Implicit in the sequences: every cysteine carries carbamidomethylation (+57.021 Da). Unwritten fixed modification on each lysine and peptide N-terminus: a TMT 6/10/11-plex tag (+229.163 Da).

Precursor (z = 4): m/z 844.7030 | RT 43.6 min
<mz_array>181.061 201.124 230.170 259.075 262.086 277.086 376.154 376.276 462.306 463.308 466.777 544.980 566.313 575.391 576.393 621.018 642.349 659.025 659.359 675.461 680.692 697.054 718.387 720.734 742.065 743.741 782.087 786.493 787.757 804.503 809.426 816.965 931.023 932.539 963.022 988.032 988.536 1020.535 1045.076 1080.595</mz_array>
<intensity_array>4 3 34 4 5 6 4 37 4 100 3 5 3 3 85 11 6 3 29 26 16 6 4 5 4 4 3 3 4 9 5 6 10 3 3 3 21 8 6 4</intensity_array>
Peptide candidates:
1. EKSEM[Oxidation]KMEIDDLASNM[Oxidation]EVISK [tentative, 50%]
2. EKSEMKM[Oxidation]EIDDLASNM[Oxidation]EVISK [tentative, 45%]
Positional isomers that this scan does not fully resolve.
Protein match: Myosin-1 (Myh1, Q5SX40) | Taxon: Mus musculus | Precursor neutral mass: 3374.783 Da
Assigned peaks for the first candidate: IS internal at 201.124, tag ion at 230.170, EM[Oxidation]-H2O internal at 259.075, NM[Oxidation] internal at 262.086, EM[Oxidation] internal at 277.086, M[Oxidation]EV internal at 376.154, y1 at 376.276, y2 at 463.308, b4 2+ at 466.777, b8 3+ at 566.313, y3 at 576.393, b10 3+ at 642.349, y4 at 675.461, b11 3+ at 680.692, b12 3+ at 718.387, b13 3+ at 742.065, y5-H2O at 786.493, y5 at 804.503, b4 at 932.539, b10 2+ at 963.022, b11 2+ at 1020.535

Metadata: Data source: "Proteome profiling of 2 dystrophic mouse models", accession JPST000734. Organism(s): Mus musculus. Sample details: strain: C57BL/6 background; material: tibialis anterior muscle; health: mixed: healthy and Duchenne muscular dystrophy models; time: 16 weeks of age; multiplexed genotypes: wild type, mdx, mdx52 (3 mice each); fraction: IEF fraction 40. Digested with trypsin. The fragmentation method was HCD, and the measurements were made on Q Exactive.